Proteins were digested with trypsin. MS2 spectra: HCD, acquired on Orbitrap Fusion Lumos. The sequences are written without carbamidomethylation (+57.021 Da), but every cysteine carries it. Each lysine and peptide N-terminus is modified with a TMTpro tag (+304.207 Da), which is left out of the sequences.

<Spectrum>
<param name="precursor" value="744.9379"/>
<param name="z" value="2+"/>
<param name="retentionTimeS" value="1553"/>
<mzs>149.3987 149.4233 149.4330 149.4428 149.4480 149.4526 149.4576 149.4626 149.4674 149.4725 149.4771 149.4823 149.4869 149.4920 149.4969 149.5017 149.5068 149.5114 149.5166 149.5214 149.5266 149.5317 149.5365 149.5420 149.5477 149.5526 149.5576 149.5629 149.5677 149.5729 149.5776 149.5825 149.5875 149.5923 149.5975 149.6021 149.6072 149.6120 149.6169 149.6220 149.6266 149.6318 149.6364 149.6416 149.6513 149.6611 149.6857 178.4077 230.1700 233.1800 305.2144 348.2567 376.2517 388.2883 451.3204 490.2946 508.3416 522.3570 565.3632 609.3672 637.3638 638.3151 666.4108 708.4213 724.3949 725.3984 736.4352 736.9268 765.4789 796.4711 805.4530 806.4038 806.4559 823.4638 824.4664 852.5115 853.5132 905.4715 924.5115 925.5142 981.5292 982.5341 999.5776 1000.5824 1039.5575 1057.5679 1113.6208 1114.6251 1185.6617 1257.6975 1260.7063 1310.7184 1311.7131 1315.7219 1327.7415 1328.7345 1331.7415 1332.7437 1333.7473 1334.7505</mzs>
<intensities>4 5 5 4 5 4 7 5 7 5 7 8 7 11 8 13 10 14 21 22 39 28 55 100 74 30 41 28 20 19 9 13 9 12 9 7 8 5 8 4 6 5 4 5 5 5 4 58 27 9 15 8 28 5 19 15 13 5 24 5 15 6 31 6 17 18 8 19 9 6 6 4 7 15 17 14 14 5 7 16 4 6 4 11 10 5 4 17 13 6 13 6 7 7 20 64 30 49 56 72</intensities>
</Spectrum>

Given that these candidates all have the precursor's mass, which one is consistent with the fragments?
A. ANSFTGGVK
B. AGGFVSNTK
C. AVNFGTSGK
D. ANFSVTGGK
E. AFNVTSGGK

It's D: ANFSVTGGK. Matched b and y ions: 7 for A, 10 for B, 6 for C, 15 for D and 10 for E.

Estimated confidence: 0.99
Peak annotations:
- 305.2144: whole tag
- 348.2567: a1
- 376.2517: b1
- 451.3204: y1
- 490.2946: b2
- 508.3416: y2
- 565.3632: y3
- 609.3672: a3
- 637.3638: b3
- 666.4108: y4
- 724.3949: b4
- 765.4789: y5
- 805.4530: b5-H2O
- 823.4638: b5
- 852.5115: y6
- 853.5132: y6 M+1
- 924.5115: b6
- 981.5292: b7
- 999.5776: y7
- 1113.6208: y8